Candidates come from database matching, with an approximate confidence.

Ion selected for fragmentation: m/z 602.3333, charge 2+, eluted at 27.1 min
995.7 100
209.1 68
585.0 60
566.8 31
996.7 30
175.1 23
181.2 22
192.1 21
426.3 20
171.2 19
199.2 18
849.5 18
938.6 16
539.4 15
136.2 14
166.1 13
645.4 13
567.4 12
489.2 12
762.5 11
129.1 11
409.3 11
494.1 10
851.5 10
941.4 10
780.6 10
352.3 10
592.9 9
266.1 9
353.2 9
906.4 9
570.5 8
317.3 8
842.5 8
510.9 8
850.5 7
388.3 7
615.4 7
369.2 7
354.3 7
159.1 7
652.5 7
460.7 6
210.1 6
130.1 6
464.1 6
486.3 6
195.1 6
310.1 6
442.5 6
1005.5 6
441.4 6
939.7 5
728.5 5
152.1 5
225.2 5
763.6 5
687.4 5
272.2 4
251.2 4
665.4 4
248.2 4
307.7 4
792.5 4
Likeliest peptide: AHGSAQLLGPPR (confidence 0.99)
Modifications: none
Precursor error: +0.0 ppm
Bond coverage: 11 of 11
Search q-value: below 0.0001
Order taken from the database: none
Assignments:
995.7 100 "y10"
209.1 68 "b2"
585.0 60 "?"
566.8 31 "y11^2+"
996.7 30 "y10 isotope"
175.1 23 "y1"
181.2 22 "a2"
192.1 21 "b2-NH3"
426.3 20 "y4"
171.2 19 "?"
199.2 18 "?"
849.5 18 "?"
938.6 16 "y9"
539.4 15 "y5"
136.2 14 "?"
166.1 13 "?"
645.4 13 "?"
567.4 12 "?"
489.2 12 "?"
762.5 11 "y7-H2O"
129.1 11 "?"
409.3 11 "y4-NH3 or b9-H2O^2+"
494.1 10 "?"
851.5 10 "y8"
941.4 10 "?"
780.6 10 "y7"
352.3 10 "y3-NH3"
592.9 9 "?"
266.1 9 "b3"
353.2 9 "b4"
906.4 9 "?"
570.5 8 "?"
317.3 8 "?"
842.5 8 "?"
510.9 8 "?"
850.5 7 "?"
388.3 7 "?"
615.4 7 "?"
369.2 7 "y3"
354.3 7 "?"
159.1 7 "?"
652.5 7 "y6"
460.7 6 "?"
210.1 6 "?"
130.1 6 "?"
464.1 6 "?"
486.3 6 "?"
195.1 6 "?"
310.1 6 "?"
442.5 6 "?"
1005.5 6 "?"
441.4 6 "?"
939.7 5 "y9 isotope"
728.5 5 "?"
152.1 5 "?"
225.2 5 "?"
763.6 5 "y7-H2O isotope"
687.4 5 "?"
272.2 4 "y2"
251.2 4 "?"
665.4 4 "b7"
248.2 4 "b3-H2O"
307.7 4 "?"
792.5 4 "?"

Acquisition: The sample material stems from Mycolicibacterium smegmatis. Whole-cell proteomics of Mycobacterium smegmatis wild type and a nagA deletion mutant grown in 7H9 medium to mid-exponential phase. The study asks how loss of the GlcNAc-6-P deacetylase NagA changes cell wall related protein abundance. Recorded for this sample: material: whole cells; medium: Middlebrook 7H9; time: mid-exponential phase (OD600 0.8); genotype: wild type. Peptides were produced with trypsin as the protease. The peptides were measured on Orbitrap Fusion. Fragment tolerance: 0.5 m/z.